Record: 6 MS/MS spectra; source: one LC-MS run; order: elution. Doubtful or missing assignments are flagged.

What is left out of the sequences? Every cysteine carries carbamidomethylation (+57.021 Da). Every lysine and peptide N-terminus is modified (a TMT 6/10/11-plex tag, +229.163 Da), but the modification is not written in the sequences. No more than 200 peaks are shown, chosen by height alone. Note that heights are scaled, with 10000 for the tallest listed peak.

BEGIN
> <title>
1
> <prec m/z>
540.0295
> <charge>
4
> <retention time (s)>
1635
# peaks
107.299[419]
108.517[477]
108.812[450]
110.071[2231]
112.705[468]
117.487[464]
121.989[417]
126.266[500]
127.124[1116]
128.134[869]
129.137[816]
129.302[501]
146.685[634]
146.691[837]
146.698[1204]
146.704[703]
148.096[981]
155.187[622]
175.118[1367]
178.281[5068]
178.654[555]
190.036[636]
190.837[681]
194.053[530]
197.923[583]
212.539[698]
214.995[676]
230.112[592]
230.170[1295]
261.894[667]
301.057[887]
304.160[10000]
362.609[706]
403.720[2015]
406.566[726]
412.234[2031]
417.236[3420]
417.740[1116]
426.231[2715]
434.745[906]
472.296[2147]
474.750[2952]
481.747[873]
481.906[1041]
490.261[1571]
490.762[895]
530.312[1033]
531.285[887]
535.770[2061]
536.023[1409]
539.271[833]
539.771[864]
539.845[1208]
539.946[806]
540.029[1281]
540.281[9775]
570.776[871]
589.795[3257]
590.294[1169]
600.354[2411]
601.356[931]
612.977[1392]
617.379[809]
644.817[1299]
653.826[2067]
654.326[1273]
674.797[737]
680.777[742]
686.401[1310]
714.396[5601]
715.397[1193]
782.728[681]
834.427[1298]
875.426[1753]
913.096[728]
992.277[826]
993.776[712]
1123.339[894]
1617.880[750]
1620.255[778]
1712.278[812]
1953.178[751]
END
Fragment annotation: 304.160 y2; 714.396 b4; 417.236 y5²⁺; 589.795 y8²⁺; 474.750 y6²⁺; 426.231 b5²⁺; 600.354 b3; 110.071 Imm-H; 472.296 b2; 653.826 y9²⁺; 535.770 precursor-NH3⁴⁺; 490.261 b6²⁺; 536.023 precursor-NH3⁴⁺+i; 175.118 y1; 686.401 a4; 644.817 y9-H2O²⁺; 834.427 b5-NH3; 230.170 intact tag; 540.029 precursor⁴⁺; 654.326 y9²⁺+i; 715.397 b4+i; 590.294 y8²⁺+i; 127.124 reporter ion; 417.740 y5²⁺+i; 481.906 y10³⁺; 530.312 internal-N(deam)GK; 601.356 b3+i; 490.762 b6²⁺+i; 481.747 b6-NH3²⁺; 128.134 reporter ion; 129.137 reporter ion; 230.112 internal-QT
First choice: EIQNHQTEN(deam)GKDER [98%]
Modified residues: deamidation on N9; Mass error: +1.2 ppm

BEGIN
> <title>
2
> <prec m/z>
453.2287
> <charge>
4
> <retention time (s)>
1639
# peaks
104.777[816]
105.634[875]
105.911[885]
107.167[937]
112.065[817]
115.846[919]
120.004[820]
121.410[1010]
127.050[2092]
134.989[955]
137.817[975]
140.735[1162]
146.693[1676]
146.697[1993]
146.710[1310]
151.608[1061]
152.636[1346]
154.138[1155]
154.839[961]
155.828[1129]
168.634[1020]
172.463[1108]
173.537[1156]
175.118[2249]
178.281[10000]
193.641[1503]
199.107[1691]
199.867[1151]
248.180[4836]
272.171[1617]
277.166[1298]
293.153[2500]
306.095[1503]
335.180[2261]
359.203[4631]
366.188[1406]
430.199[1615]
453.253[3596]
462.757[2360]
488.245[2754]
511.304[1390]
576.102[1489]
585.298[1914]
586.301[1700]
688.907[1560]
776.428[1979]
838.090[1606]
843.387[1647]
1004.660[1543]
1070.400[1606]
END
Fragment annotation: 359.203 y3; 488.245 y4; 293.153 y5²⁺; 175.118 y1; 585.298 y5; 272.171 y2
First choice: GDTPSHGTGSVPESPR [85%]
Modified residues: only the fixed ones; Mass error: +0.1 ppm

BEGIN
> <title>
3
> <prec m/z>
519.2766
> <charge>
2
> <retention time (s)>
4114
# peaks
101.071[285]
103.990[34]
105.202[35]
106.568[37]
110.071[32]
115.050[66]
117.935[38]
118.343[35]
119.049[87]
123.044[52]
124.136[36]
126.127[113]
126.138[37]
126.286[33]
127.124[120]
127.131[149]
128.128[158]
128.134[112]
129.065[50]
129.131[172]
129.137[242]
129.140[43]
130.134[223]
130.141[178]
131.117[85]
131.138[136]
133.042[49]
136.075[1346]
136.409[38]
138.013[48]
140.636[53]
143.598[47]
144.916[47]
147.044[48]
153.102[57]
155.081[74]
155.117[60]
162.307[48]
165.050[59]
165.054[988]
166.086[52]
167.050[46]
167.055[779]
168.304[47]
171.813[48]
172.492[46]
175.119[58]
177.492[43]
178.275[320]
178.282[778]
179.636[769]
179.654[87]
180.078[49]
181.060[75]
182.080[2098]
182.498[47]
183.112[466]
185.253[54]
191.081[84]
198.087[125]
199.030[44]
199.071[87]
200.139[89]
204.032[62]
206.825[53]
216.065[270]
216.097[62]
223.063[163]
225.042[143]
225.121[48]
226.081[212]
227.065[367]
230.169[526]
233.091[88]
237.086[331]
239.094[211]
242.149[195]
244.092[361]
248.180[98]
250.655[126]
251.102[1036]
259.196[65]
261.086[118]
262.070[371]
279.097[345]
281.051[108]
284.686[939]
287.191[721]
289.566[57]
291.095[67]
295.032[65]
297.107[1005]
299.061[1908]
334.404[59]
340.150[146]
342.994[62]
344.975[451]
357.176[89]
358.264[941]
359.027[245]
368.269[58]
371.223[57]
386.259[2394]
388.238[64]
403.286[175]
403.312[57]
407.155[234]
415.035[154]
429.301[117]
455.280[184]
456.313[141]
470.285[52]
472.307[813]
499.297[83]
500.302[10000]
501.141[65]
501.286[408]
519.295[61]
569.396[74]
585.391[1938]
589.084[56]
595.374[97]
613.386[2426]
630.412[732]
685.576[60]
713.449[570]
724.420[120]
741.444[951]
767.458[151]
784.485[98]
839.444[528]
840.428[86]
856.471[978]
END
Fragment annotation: 500.302 b3; 613.386 b4; 386.259 b2; 182.080 y1; 585.391 a4; 136.075 Imm-Y; 297.107 y2; 856.471 b6; 741.444 b5; 358.264 a2; 472.307 a3; 287.191 b1; 713.449 a5; 839.444 b6-NH3; 230.169 intact tag; 244.092 internal-QD; 279.097 y2-H2O; 101.071 Imm-Q; 129.137 reporter ion; 407.155 y3-H2O; 130.134 reporter ion; 242.149 internal-LQ; 130.141 reporter ion; 129.131 reporter ion; 128.128 reporter ion; 127.131 reporter ion; 131.138 reporter ion; 724.420 b5-NH3; 127.124 reporter ion; 126.127 reporter ion; 128.134 reporter ion; 595.374 b4-H2O; 357.176 internal-LQD; 259.196 a1; 216.097 internal-QD-CO; 129.140 reporter ion
First choice: GVNLQDY [99%]
Modified residues: only the fixed ones; Mass error: -0.5 ppm

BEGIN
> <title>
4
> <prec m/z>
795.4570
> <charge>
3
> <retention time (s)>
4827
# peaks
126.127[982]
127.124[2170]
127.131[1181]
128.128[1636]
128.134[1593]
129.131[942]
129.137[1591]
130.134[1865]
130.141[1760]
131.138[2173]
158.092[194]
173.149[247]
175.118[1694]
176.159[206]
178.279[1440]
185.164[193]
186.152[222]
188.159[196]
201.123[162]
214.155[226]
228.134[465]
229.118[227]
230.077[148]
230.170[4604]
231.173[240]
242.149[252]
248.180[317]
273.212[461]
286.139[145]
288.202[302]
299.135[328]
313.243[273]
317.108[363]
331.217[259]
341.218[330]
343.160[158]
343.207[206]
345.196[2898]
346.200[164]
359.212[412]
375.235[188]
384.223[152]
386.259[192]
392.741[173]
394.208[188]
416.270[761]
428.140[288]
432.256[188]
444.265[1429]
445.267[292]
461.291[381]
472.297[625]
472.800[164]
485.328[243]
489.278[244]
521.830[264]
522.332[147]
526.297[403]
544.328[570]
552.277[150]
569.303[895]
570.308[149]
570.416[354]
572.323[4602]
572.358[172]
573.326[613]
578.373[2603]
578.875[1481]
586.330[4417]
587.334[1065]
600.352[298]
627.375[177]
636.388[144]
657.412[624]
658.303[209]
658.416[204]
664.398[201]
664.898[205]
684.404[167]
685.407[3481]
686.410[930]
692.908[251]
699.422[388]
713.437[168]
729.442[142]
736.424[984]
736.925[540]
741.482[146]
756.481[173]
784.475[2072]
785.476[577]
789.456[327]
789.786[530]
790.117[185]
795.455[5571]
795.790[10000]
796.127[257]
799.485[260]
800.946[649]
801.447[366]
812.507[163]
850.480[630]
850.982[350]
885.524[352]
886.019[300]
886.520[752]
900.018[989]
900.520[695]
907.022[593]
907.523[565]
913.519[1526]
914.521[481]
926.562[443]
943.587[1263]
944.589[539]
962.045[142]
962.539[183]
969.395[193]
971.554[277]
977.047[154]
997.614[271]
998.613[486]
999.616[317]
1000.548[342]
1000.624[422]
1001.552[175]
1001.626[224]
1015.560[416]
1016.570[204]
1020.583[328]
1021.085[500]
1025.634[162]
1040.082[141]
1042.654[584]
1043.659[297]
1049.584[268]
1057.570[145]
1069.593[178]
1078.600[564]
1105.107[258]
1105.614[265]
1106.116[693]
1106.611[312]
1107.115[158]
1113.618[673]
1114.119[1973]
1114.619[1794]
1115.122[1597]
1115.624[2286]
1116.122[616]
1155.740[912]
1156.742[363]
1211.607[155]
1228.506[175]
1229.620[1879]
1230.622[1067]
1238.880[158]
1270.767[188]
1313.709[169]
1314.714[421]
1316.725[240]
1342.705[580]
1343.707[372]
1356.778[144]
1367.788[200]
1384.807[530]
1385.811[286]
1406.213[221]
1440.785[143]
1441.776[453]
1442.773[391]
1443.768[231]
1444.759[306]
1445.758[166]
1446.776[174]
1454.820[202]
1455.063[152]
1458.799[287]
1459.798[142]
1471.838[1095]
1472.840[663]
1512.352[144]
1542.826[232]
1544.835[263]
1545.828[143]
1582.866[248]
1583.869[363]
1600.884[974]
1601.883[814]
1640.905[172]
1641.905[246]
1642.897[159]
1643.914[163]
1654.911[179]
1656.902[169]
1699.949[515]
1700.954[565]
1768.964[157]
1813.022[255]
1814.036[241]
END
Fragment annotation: 795.790 precursor³⁺+i; 795.455 precursor³⁺; 230.170 intact tag; 572.323 b3; 586.330 y6; 685.407 b4; 578.373 y9²⁺; 131.138 reporter ion; 127.124 reporter ion; 784.475 b5; 1229.620 b10; 130.134 reporter ion; 130.141 reporter ion; 175.118 y1; 128.128 reporter ion; 128.134 reporter ion; 129.137 reporter ion; 913.519 b6; 578.875 y9²⁺+i; 943.587 y7; 127.131 reporter ion; 1471.838 y13; 1230.622 b10+i; 587.334 y6+i; 900.018 b13²⁺; 736.424 y13²⁺; 126.127 reporter ion; 1600.884 y14; 129.131 reporter ion; 686.410 b4+i; 1155.740 y9; 569.303 y6-NH3; 1601.883 y14+i; 900.520 b13²⁺+i; 1472.840 y13+i; 800.946 y14²⁺; 850.480 y15²⁺; 472.297 y7²⁺; 657.412 a4; 573.326 b3+i; 907.022 y16²⁺; 1042.654 y8; 1342.705 b11; 785.476 b5+i; 544.328 a3; 1700.954 y15+i; 907.523 y16²⁺+i; 736.925 y13²⁺+i; 944.589 y7+i; 789.786 precursor-NH3³⁺; 1384.807 y12; 1699.949 y15; 914.521 b6+i; 228.134 internal-NL; 1441.776 b12; 926.562 y7-NH3; 1314.714 a11; 359.212 b1; 1442.773 b12+i; 1343.707 b11+i; 801.447 y14²⁺+i; 317.108 internal-SGGD; 1156.742 y9+i; 1583.869 y14-NH3; 570.416 internal-LVK; 885.524 a6; 850.982 y15²⁺+i; 1000.548 b7; 299.135 internal-PGGS; 789.456 precursor-H2O³⁺; 1444.759 b12+3i; 288.202 y2; 1043.659 y8+i; 1385.811 y12+i; 521.830 y8²⁺; 331.217 a1; 796.127 precursor³⁺+2i; 1813.022 y16; 692.908 y12²⁺; 1582.866 y14-H2O; 489.278 y5; 1814.036 y16+i; 231.173 intact tag+i; 1443.768 b12+2i; 229.118 internal-VE; 664.898 y11²⁺+i; 658.416 a4+i; 1454.820 y13-NH3; 664.398 y11²⁺; 1367.788 y12-NH3; 158.092 y1-NH3; 375.235 y3; 432.256 y4; 1270.767 y10; 790.117 precursor-NH3³⁺+i; 627.375 y10-NH3²⁺; 1001.552 b7+i; 756.481 a5; 472.800 y7²⁺+i; 201.123 internal-SL; 1025.634 y8-NH3; 343.160 internal-GGDL; 1211.607 b10-H2O; 977.047 b15²⁺; 570.308 y6-NH3+i; 230.077 internal-GGD; 522.332 y8²⁺+i; 1057.570 b8; 286.139 internal-GDL; 1040.082 b17-H2O²⁺
First choice: EVNLVESGGDLVKPGGSLR [75%]

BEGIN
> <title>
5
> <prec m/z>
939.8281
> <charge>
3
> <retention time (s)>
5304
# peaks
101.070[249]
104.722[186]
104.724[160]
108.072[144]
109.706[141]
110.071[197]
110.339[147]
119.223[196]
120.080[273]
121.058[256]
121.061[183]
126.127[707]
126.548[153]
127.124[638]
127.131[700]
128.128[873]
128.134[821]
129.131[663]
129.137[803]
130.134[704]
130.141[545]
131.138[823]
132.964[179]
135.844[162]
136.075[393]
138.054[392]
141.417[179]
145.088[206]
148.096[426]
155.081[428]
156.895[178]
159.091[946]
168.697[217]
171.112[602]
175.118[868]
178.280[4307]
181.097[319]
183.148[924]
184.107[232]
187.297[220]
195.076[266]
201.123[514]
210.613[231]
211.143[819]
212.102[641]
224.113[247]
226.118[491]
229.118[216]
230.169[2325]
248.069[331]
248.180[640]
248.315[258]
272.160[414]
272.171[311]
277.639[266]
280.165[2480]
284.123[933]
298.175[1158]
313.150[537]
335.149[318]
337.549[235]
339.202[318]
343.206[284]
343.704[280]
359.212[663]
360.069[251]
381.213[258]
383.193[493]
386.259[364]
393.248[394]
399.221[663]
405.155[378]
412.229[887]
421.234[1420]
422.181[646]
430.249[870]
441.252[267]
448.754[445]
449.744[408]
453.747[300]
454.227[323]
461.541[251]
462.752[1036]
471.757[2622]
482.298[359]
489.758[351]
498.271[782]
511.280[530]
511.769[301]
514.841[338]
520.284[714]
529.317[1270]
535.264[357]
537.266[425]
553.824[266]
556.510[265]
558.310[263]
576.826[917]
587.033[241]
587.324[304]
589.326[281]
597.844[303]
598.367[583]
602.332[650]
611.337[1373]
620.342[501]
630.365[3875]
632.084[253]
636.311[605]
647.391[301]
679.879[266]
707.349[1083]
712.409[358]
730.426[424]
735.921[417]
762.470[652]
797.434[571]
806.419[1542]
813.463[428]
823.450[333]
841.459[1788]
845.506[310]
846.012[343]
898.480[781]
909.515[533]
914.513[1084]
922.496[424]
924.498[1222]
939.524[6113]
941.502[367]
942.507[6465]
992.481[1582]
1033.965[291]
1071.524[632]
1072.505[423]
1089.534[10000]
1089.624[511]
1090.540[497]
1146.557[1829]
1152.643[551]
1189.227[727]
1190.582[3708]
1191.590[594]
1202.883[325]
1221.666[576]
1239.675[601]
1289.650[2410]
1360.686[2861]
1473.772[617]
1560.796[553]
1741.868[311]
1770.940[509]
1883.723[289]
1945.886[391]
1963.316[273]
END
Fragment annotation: 1089.534 y10; 1190.582 y11; 1360.686 y13; 280.165 internal-PLS-H2O; 1289.650 y12; 230.169 intact tag; 992.481 y9; 806.419 y7; 298.175 internal-PLS; 707.349 y6; 284.123 internal-PGE; 128.128 reporter ion; 175.118 y1; 131.138 reporter ion; 128.134 reporter ion; 129.137 reporter ion; 126.127 reporter ion; 130.134 reporter ion; 127.131 reporter ion; 129.131 reporter ion; 399.221 internal-TPLS; 422.181 y3; 127.124 reporter ion; 1071.524 y10-H2O; 1473.772 y14; 636.311 y5; 1191.590 y11+i; 1560.796 y15; 130.141 reporter ion; 1770.940 y17; 1090.540 y10+i; 383.193 internal-PGEV; 1072.505 y10-NH3; 272.160 internal-SLA; 405.155 y3-NH3; 482.298 internal-PLSLA; 535.264 y4; 454.227 internal-PGEVA; 335.149 y2; 101.070 Imm-Q
First choice: GEAVMTQTPLSLAVTPGEVATISCR [75%]

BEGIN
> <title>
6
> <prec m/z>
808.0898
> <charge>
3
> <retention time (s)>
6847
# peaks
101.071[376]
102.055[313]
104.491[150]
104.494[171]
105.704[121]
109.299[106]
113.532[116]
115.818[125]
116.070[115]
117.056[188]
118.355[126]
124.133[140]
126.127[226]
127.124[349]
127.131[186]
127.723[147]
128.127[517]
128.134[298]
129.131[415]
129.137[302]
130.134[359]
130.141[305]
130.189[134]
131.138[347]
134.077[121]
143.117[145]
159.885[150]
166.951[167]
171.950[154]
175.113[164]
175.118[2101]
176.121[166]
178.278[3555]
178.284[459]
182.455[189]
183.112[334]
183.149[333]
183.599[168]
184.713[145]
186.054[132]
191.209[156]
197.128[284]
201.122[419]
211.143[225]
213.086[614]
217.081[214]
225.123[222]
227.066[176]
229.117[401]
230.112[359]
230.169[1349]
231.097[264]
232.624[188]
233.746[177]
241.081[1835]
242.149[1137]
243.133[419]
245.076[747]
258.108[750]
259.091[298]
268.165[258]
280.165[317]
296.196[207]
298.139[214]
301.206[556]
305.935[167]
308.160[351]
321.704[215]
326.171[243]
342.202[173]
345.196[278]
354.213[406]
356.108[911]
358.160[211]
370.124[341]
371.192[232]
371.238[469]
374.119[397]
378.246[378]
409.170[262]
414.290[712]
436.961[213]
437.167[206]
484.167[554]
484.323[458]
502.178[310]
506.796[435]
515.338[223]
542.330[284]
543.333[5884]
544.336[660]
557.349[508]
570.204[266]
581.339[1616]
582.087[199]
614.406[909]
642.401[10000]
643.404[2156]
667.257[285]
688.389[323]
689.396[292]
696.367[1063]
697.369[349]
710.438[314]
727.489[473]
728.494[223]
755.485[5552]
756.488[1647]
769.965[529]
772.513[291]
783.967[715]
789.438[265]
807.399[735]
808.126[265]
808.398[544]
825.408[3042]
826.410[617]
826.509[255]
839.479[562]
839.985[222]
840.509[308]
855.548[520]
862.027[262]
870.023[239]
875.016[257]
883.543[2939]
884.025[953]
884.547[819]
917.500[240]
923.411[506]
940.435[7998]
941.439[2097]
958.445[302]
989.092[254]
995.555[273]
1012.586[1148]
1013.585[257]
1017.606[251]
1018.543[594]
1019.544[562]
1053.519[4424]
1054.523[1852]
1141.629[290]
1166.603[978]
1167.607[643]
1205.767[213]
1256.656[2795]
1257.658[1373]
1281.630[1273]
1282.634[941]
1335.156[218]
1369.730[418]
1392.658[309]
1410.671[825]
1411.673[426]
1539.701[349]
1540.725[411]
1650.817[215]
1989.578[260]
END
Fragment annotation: 642.401 b4; 940.435 y8; 543.333 b3; 755.485 b5; 1053.519 y9; 825.408 y7; 883.543 b6; 1256.656 b9; 643.404 b4+i; 175.118 y1; 941.439 y8+i; 1054.523 y9+i; 241.081 internal-EE-H2O; 756.488 b5+i; 581.339 y5; 1257.658 b9+i; 230.169 intact tag; 1281.630 y11; 1012.586 b7; 242.149 internal-LQ; 696.367 y6; 1166.603 y10; 1282.634 y11+i; 356.108 internal-EED-H2O; 614.406 a4; 1410.671 y12; 884.547 b6+i; 258.108 internal-QE; 245.076 internal-ED; 414.290 b2; 544.336 b3+i; 1167.607 y10+i; 826.410 y7+i; 301.206 b1; 855.548 a6; 128.127 reporter ion; 923.411 y8-NH3; 727.489 a5; 371.238 y3; 484.323 y4; 1411.673 y12+i; 201.122 internal-EV-CO; 243.133 internal-LE; 1369.730 b10; 129.131 reporter ion; 354.213 y3-NH3; 229.117 internal-EV; 374.119 internal-EED; 101.071 Imm-Q; 230.112 internal-QE-CO; 130.134 reporter ion; 308.160 internal-D(-h2o)IP; 697.369 y6+i; 127.124 reporter ion; 1539.701 y13; 131.138 reporter ion; 183.149 internal-IP-CO; 102.055 Imm-E; 502.178 internal-QEED; 1392.658 y12-H2O; 130.141 reporter ion; 129.137 reporter ion; 259.091 internal-EE; 128.134 reporter ion; 1141.629 b8; 197.128 internal-PV; 995.555 b7-NH3; 231.097 internal-EE-CO; 1013.585 b7+i; 371.192 internal-LQE; 126.127 reporter ion; 211.143 internal-IP; 728.494 a5+i; 515.338 a3; 225.123 internal-LE-H2O; 217.081 internal-ED-CO; 358.160 internal-EDL; 127.131 reporter ion; 227.066 internal-ED-H2O; 342.202 internal-LEV; 176.121 y1+i
First choice: ALEVLQEEDLIDEDD(-h2o)IPVR [90%]
Modified residues: dehydration on D15; Mass error: -0.1 ppm

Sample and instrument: Species in the dataset: Canis lupus familiaris and Angiostrongylus vasorum. Experimental condition: material: plasma (citrate); health: healthy; tmt channels: Angiostrongylus vasorum ESP-treated and PBS control, 5 dogs each; extract: post-polymer N-terminal peptides (TAILS). Peptides were produced with trypsin as the protease. Precursors were fragmented using HCD; instrument: Orbitrap Fusion Lumos.